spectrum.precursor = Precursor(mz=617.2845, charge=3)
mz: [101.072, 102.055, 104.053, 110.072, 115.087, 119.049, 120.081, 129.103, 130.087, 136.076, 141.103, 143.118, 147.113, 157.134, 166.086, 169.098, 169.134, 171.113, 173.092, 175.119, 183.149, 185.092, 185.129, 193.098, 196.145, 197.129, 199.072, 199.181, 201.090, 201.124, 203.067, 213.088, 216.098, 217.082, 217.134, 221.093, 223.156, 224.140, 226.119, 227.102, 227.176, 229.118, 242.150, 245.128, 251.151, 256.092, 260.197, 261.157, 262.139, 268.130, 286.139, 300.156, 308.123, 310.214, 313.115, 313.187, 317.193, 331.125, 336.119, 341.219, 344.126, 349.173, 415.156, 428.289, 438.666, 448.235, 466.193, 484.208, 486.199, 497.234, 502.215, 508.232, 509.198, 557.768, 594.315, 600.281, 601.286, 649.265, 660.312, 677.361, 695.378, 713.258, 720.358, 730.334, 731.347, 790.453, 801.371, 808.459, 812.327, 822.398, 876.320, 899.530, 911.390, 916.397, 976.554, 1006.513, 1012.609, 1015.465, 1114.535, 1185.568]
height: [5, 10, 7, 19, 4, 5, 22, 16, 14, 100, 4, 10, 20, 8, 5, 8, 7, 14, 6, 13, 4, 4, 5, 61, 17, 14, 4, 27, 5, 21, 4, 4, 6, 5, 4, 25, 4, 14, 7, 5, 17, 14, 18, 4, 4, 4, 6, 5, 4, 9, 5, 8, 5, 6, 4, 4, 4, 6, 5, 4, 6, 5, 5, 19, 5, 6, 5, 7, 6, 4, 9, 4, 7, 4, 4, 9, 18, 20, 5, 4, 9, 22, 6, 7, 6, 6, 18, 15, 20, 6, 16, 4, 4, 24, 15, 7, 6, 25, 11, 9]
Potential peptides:
- IIFPSTSEVYGM[Oxidation]C[Carbamidomethyl]SDK (prob. 90%)
Formula: C80H124N18O28S2; Precursor mass error: +2.3 ppm; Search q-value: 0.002; Residues whose order the peaks leave open: F3-V9, G11-M12
Assigned peaks: 102.06 immonium E, 104.05 immonium M, 120.08 immonium F, 129.10 y1-H2O, 130.09 y1-NH3, 136.08 immonium Y, 147.11 y1, 166.09 y3-H2O++, 199.18 a2, 227.18 b2, 262.14 y2, 268.13 PST-H2O internal, 286.14 PST internal, 349.17 y3, 438.67 y7++, 502.22 PSTSE internal, 509.20 y4, 601.29 PSTSEV internal, 649.27 y6-CH4SO, 713.26 y6, 812.33 y14++, 876.32 y7, 911.39 y8-CH4SO

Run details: Enzyme used for proteolysis: trypsin. MS2 spectra: HCD, acquired on Q Exactive HF.